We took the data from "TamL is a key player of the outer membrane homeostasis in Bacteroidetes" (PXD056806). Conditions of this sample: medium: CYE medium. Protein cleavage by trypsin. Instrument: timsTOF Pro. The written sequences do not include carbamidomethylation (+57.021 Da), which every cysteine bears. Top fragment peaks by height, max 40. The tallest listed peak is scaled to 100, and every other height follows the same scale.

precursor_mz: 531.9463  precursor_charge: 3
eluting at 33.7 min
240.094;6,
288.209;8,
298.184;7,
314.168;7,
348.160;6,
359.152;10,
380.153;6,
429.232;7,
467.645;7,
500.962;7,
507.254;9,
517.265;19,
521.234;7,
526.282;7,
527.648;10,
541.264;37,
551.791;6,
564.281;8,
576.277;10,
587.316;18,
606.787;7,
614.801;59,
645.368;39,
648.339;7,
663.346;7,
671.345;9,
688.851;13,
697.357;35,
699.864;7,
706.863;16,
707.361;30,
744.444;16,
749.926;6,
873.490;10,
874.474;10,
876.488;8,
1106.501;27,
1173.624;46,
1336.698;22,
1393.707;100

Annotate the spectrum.
288.209 -> y2+; 517.265 -> y5+; 645.368 -> y6+; 744.444 -> y7+; 873.490 -> y8+; 551.791 -> y10++; 1173.624 -> y11+; 587.316 -> y11++; 1336.698 -> y12+; 1393.707 -> y13+; 697.357 -> y13++; 688.851 -> y13-NH3++

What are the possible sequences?
SLGYATQEVKGGDLR
Match probability: 0.99